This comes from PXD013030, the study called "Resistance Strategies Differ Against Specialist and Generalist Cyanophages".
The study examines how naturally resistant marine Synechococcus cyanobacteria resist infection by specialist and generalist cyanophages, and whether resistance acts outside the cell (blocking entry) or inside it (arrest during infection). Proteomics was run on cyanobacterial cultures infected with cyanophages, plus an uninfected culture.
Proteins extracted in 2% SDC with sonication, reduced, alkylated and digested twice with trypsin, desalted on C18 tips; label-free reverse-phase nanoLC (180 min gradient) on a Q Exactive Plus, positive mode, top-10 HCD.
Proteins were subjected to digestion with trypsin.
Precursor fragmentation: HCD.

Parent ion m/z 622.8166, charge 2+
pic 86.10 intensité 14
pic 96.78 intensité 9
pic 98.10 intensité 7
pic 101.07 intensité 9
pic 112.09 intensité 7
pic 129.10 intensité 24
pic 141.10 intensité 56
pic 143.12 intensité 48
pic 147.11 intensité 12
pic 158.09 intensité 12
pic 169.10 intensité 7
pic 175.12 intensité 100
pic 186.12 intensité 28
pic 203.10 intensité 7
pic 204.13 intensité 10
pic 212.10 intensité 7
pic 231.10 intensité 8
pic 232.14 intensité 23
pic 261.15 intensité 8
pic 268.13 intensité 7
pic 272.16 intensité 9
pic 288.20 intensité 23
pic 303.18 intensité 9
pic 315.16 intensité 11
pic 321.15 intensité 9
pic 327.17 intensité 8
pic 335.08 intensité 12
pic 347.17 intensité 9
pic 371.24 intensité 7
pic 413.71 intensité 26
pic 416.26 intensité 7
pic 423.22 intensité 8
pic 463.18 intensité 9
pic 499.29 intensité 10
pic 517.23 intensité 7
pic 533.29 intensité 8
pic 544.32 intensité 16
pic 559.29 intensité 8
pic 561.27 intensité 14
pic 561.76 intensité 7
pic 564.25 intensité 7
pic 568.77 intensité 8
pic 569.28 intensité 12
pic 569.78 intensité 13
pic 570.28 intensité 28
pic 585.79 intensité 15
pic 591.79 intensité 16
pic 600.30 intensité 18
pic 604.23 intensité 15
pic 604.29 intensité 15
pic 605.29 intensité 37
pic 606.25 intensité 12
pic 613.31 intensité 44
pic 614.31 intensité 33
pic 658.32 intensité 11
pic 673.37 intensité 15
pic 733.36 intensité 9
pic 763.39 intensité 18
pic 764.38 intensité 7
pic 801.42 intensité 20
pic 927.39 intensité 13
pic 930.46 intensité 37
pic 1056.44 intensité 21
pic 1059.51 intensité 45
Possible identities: {"[Carbamidomethyl]-KEEQEQLQR": "uncertain", "K[Carbamidomethyl]EEQEQLQR": "outside chance"}
These differ only in where the modification sits.
Precursor neutral mass: 1243.619 Da
Assignments (top candidate):
86.10 → imm L/I
101.07 → imm Q
112.09 → imm R-NH3
158.09 → y1-NH3
175.12 → y1
186.12 → b1
303.18 → y2
315.16 → b2
416.26 → y3
544.32 → y4
614.31 → precursor-NH3++
673.37 → y5
801.42 → y6
930.46 → y7
1059.51 → y8